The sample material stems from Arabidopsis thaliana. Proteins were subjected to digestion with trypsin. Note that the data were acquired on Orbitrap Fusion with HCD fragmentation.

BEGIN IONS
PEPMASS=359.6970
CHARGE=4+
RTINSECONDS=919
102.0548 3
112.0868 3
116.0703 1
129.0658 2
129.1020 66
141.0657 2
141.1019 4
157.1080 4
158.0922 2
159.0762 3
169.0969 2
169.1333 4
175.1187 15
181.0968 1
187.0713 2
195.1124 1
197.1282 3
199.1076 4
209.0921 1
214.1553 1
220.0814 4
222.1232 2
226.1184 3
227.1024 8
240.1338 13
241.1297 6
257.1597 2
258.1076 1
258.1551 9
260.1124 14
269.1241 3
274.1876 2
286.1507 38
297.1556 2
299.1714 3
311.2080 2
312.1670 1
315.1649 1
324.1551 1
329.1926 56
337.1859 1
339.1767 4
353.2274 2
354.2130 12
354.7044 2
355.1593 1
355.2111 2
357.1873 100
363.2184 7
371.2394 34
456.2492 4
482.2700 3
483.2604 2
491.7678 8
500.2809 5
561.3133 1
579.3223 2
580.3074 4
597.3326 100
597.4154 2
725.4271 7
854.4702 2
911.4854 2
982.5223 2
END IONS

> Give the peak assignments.
  102.05 Imm-E
  112.09 Imm-R-17
  129.07 int AG
  141.10 int AP-28
  157.11 y1-18
  158.09 y1-17
  159.08 int GE-28
  169.10 int AP
  169.13 int PV-28
  175.12 y1
  187.07 int GE
  197.13 int PV
  199.11 int PE-28
  209.09 int PE-18
  226.12 int PAG
  227.10 int PE
  240.13 int APA
  257.16 y2-17
  258.11 int AGE
  258.16 a2
  269.12 b2-17
  274.19 y2
  286.15 b2
  297.16 int APAG
  299.17 y5^2+
  315.16 int GEK
  324.16 int PEP
  329.19 a3
  339.18 b3-18
  353.23 y3-18
  354.21 y3-17
  354.70 y6-17^2+
  355.16 int PAGE
  357.19 b3
  363.22 y6^2+
  371.24 y3
  456.25 y8^2+
  482.27 y4-18
  491.77 y9^2+
  500.28 y4
  579.32 y5-18
  580.31 y5-17
  597.33 y5
  725.43 y6
  854.47 y7
  911.49 y8
  982.52 y9

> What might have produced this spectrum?
REAPAGEKPEPVR (0.99)

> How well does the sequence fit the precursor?
Theoretical m/z = 359.6968, thus error = +0.7 ppm.

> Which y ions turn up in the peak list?
y1, y2, y3, y4, y5, y6, y7, y8 and y9.